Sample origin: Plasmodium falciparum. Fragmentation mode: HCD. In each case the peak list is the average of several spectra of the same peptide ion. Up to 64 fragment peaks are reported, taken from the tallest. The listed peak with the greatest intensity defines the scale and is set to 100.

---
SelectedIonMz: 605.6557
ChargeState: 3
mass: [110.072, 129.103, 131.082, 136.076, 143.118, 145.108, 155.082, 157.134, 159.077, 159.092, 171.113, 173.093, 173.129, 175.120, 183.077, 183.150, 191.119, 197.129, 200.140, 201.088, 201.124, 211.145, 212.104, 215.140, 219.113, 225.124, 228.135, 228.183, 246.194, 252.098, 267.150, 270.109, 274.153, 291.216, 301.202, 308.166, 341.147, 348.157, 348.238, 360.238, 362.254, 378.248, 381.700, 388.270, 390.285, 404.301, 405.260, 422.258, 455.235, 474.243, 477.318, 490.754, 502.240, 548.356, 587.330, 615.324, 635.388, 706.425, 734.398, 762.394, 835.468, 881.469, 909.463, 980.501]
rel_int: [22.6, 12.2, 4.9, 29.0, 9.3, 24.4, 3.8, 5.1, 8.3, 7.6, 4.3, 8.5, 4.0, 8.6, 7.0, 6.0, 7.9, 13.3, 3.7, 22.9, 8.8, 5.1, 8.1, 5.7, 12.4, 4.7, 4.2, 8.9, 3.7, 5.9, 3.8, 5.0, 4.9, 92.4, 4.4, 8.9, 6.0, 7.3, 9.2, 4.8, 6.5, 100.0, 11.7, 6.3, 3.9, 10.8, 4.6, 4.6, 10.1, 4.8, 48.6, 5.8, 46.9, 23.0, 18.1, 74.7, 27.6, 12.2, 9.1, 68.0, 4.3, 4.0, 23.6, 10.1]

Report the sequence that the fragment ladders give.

A neutral mass of 1813.945 Da follows from the precursor at m/z 605.6557 with charge 3+.

We read the y series from the C-terminus, starting from water plus a proton (19.018):
y1 291.216: +272.198 = K(+144.10)
y2 378.248: +87.032 = S
y3 477.318: +99.070 = V
y4 548.356: +71.038 = A
y5 635.388: +87.032 = S
y6 706.425: +71.037 = A
y7 835.468: +129.043 = E
Gap between the last y ion and the whole peptide (MH+): 979.48 = a gap, not read here

b series read N-terminus first; origin at a proton (1.007):
b1 274.153: +273.146 = E with the terminal +144.10
b3 502.240: +228.087 = a gap, perhaps M + P, or N + N
b4 615.324: +113.084 = L/I
b5 762.394: +147.070 = F
b6 909.463: +147.069 = F
b7 980.501: +71.038 = A

Sequence with mass gaps: (itraq4)-E[228.087]LFFAEASAVSK(itraq4). L stands for leucine or isoleucine, which have the same mass.

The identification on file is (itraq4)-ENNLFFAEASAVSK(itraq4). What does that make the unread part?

NN accounts for the 228.087 gap (calc. 228.086).
Peptide mass: 1813.945 Da (calculated).

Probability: 99%
Peaks accounted for:
| m/z | ion |
|---|---|
| 131.082 | internal-AS-CO |
| 143.118 | internal-AV-CO |
| 145.108 | tag ion |
| 159.077 | internal-AS |
| 171.113 | internal-AV |
| 173.093 | internal-AE-CO |
| 183.077 | internal-AE-H2O |
| 191.119 | internal-FA-CO |
| 200.140 | internal-NL-CO |
| 201.088 | internal-AE |
| 219.113 | internal-FA |
| 228.135 | internal-NL |
| 274.153 | b1 |
| 291.216 | y1 |
| 348.157 | internal-FAE |
| 360.238 | y2-H2O |
| 378.248 | y2 |
| 474.243 | a3 |
| 477.318 | y3 |
| 502.240 | b3 |
| 548.356 | y4 |
| 587.330 | a4 |
| 615.324 | b4 |
| 635.388 | y5 |
| 706.425 | y6 |
| 734.398 | a5 |
| 762.394 | b5 |
| 835.468 | y7 |
| 881.469 | a6 |
| 909.463 | b6 |
| 980.501 | b7 |